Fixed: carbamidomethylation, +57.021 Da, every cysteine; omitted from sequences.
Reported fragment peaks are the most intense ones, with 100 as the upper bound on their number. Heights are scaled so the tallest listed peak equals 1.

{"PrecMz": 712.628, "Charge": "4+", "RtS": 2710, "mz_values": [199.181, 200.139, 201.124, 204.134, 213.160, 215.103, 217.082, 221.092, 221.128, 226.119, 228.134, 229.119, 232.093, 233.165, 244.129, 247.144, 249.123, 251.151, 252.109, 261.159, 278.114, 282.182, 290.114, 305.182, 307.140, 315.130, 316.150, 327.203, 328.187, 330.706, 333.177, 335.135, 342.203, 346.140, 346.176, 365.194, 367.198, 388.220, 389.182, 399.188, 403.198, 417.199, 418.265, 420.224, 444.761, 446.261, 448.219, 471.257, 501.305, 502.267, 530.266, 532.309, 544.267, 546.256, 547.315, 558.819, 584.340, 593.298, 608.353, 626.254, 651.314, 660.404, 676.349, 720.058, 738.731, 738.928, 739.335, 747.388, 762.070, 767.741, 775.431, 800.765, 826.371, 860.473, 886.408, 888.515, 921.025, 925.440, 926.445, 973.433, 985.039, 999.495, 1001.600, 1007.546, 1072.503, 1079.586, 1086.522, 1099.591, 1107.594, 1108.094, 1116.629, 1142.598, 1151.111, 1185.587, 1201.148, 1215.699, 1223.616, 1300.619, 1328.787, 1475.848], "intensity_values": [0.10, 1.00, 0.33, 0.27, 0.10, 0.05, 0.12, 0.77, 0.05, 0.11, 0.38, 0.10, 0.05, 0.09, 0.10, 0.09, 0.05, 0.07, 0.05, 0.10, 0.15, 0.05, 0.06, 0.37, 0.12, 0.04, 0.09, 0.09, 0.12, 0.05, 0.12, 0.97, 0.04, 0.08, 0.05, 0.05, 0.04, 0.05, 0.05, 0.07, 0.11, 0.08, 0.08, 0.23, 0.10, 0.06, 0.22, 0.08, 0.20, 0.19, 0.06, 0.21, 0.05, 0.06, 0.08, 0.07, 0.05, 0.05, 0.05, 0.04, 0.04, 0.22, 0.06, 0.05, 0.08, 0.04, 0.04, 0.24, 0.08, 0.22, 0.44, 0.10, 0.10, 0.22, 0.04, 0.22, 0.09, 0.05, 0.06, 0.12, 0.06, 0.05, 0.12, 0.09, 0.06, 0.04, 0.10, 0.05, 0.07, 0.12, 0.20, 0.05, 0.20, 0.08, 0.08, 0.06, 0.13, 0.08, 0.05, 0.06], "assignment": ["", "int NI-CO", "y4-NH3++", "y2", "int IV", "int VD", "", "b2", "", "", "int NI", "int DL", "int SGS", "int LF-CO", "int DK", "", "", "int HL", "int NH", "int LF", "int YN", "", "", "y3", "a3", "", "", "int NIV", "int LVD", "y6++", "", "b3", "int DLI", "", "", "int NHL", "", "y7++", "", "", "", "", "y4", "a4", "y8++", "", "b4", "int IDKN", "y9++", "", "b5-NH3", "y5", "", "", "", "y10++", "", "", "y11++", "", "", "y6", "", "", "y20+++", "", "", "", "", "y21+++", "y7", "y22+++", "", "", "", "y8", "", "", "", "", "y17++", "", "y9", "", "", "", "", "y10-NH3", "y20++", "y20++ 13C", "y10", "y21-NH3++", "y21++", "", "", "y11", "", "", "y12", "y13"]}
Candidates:
1. GYNIVSGSTENHLFLVDLIDKNITGK [firm]
Chemical formula: C127H203N33O41
Backbone bonds with an ion: 18 of 25
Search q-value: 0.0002
Protein: Serine hydroxymethyltransferase (glyA, A0ABD4QW97)

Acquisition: The sample analysed here came from Vibrio anguillarum. The study examines how the fish pathogen Vibrio anguillarum adapts its proteome to conditions mimicking vibriosis: growth phase, oxidative stress, iron limitation and exposure to salmon serum (complement). Cell pellets and secretomes were profiled by label-free proteomics. Digestion: trypsin. Fragment spectra were generated by HCD and measured on Q Exactive.